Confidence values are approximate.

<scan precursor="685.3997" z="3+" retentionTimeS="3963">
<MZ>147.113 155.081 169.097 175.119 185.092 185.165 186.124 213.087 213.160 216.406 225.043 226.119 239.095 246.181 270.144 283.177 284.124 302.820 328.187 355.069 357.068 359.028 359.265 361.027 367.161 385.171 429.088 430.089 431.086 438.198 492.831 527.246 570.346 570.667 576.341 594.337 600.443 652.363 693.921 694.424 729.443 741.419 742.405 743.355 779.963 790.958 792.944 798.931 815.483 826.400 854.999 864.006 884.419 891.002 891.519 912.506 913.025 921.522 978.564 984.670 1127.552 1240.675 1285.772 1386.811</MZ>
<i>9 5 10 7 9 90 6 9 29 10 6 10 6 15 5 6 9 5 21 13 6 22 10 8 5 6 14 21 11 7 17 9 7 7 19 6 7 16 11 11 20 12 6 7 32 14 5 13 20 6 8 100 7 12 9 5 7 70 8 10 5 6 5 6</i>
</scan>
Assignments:
864.006 → y16++
185.165 → a2
921.522 → y17++
779.963 → y14++
213.160 → b2
328.187 → b3
815.483 → y15++
729.443 → y13++
576.341 → y16+++
492.831 → y8++
246.181 → y2
694.424 → y12++ 13C
693.921 → y12++
169.097 → PA internal
359.265 → y3
147.113 → y1
213.087 → DP internal
284.124 → DPA internal
185.092 → DP-CO internal
854.999 → y16-H2O++
600.443 → y5
385.171 → DPAT internal
1285.772 → y11
912.506 → y17-H2O++
270.144 → PAT internal
Best hit: VIDPATATSVDLRDIKIVK (near certain)
Elemental formula: C91H160N24O29
Error: -0.5 ppm
Intensity explained: 61%
Cleavages seen: 12 of 18
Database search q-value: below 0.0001
Organism: Mus musculus
Measured neutral mass: 2053.177 Da

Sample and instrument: The biological source of the sample is Mus musculus. Sample details: strain: NRAS-mutated mouse melanoma cells; material: cultured melanoma cells; medium: HAM F-12 with 10% fetal bovine serum; extract: anti-ARAF immunoprecipitation, on-bead tryptic digest. Peptides were generated by digestion with trypsin. Instrument: Q Exactive HF-X (fragmentation by HCD).